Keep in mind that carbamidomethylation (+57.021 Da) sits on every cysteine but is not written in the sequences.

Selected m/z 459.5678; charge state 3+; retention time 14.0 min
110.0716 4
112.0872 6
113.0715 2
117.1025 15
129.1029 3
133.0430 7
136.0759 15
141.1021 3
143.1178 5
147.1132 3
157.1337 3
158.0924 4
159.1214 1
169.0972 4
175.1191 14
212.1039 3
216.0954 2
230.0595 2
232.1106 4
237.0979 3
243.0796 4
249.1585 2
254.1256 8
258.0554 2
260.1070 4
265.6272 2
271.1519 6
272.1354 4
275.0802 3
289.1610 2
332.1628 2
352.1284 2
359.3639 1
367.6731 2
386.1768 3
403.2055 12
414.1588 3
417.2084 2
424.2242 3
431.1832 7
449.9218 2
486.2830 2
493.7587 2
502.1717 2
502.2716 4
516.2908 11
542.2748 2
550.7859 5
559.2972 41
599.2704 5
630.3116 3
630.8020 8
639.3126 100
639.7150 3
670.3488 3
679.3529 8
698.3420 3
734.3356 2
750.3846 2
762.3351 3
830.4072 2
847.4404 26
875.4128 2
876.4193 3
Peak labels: y(1)+ (175.1191); y(2)+ (289.1610); y(3)+ (403.2055); y(4)+ (516.2908); y(5)+ (679.3529); y(6)+ (750.3846); y(7)+ (847.4404); y(7)++ (424.2242); y(8)++ (502.2716); y(9)++ (559.2972); y(10)++ (639.3126); b(2)+ (260.1070); b(4)++ (265.6272); b(6)+ (698.3420); y(1)-NH3+ (158.0924); y(2)-H2O+ (271.1519); y(2)-NH3+ (272.1354); y(3)-NH3+ (386.1768); y(7)-NH3+ (830.4072); y(8)-NH3++ (493.7587); y(9)-NH3++ (550.7859); y(10)-NH3++ (630.8020); a(2)+ (232.1106); a(6)+ (670.3488); internal-PA-CO (141.1021); internal-PA (169.0972); internal-CN (275.0802); internal-PAY (332.1628); internal-CNR (431.1832); imm R-NH3 (112.0872); imm C(cam) (133.0430); imm Y (136.0759)
Likeliest peptide: VCNRPAYLNNR - 0.99
Mods: only the fixed ones; Formula: C57H93N21O17S; Calculated monoisotopic mass: 1375.6779 Da; Protein match: Plasminogen (plg, A0A1S3S8H0); Protein's organism: Salmo salar; Precursor neutral mass: 1375.682 Da; Residues the ladder does not order: none

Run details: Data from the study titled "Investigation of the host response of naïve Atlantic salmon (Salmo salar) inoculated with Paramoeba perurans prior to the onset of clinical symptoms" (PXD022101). The analysed material came from Salmo salar. Recorded for this sample: material: blood serum. Proteins were subjected to digestion with trypsin. MS/MS on Q Exactive, fragmentation by HCD.